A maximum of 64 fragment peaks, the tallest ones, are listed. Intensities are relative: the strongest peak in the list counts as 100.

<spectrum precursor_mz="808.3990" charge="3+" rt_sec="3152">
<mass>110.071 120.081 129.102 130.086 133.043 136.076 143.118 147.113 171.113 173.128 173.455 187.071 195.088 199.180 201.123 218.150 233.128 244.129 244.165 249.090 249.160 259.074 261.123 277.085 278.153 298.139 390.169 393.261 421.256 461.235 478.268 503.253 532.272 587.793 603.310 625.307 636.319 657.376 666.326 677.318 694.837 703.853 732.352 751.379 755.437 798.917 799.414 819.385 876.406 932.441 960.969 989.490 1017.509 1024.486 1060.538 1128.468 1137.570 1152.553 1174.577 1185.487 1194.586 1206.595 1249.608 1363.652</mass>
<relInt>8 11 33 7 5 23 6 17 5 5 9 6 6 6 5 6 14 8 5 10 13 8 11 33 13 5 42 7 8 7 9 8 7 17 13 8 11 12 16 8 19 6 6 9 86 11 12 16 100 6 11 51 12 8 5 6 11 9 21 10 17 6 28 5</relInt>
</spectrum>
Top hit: M(+15.99)ELLNSLDKNPYIGSEAANEAK
Confidence in the match: almost certain
Not ruled out: -
Elemental formula: C103H167N27O38S
Calculated mass: 2422.1686 Da
Precursor mass error: +2.7 ppm
Matched intensity: 62%
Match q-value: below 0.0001
Taxon: Sulfurospirillum multivorans
Observed mass: 2422.175 Da
Stretches of unproven order: M1-E2, N5-D8, N19-E20
Labelled peaks: 876.406 is y9, 989.490 is y10, 390.169 is b3, 277.085 is b2, 129.102 is y1-H2O, 1249.608 is y12, 136.076 is imm. Y, 1174.577 is b10, 147.113 is y1, 587.793 is b10++, 819.385 is y8, 233.128 is int PY-CO, 603.310 is y6, 1017.509 is y19++, 636.319 is b11++, 261.123 is int PY, 960.969 is y18++, 249.090 is a2, 1152.553 is y11, 259.074 is b2-H2O, 625.307 is y12++, 503.253 is b4, 244.129 is int DK, 461.235 is y4, 532.272 is y5, 130.086 is y1-NH3, 932.441 is b8, 732.352 is y7, 218.150 is y2, 143.118 is int IG-CO, 1060.538 is b9, 201.123 is y2-NH3, 171.113 is int IG, 1363.652 is y13

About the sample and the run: The study covers Sulfurospirillum multivorans and Sulfurospirillum cavolei NBRC 109482. Peptides were produced with trypsin as the protease. Tandem mass spectra were obtained on Orbitrap Fusion by means of HCD fragmentation.